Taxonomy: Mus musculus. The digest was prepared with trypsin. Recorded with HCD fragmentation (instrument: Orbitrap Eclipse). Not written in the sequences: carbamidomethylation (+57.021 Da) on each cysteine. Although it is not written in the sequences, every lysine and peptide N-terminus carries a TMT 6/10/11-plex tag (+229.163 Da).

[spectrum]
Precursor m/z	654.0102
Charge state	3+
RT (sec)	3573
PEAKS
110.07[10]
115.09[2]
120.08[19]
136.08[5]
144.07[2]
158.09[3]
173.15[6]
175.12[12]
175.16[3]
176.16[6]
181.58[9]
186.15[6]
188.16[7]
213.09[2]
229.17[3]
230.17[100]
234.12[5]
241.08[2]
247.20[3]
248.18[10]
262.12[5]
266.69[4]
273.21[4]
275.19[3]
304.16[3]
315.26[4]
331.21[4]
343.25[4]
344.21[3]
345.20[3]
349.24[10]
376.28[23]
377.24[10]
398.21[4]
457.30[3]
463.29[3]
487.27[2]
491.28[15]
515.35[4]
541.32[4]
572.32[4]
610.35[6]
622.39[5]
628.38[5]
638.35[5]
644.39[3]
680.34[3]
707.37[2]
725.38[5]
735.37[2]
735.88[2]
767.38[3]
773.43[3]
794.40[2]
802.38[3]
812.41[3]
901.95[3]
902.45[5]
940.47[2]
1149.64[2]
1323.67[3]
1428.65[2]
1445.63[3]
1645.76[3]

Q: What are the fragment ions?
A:
- y1 +K, 376.28
- y2^2 +R, 266.69
- y3^2 +E, 331.21
- y10^2, 735.37
- b1 +F, 377.24
- b2 +N, 491.28
- b3 +F, 638.35
- b4 +S, 725.38
- b5 +S, 812.41
- b6 +Q, 940.47
- b10, 1428.65
- y2-NH3, 515.35
- y3-NH3, 644.39
- y4-NH3, 773.43
- b4-H2O, 707.37
- b5-H2O, 794.40
- a1, 349.24
- a2, 463.29
- a3, 610.35
- Imm-F, 120.08
- intact tag, 230.17
- y10^2 iso1, 735.88

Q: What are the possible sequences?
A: FNFSSQTEEERK
Probability correct: 0.99

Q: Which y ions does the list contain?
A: y1, y2, y3 and y10.

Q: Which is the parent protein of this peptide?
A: Na(+)/citrate cotransporter (Slc13a5, Q67BT3), residues 381 to 392.

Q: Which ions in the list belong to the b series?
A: b1, b2, b3, b4, b5, b6 and b10.

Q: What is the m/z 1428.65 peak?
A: The ion at m/z 1428.65 is b10, corresponding to the first 10 residues (FNFSSQTEEE), charge 1+.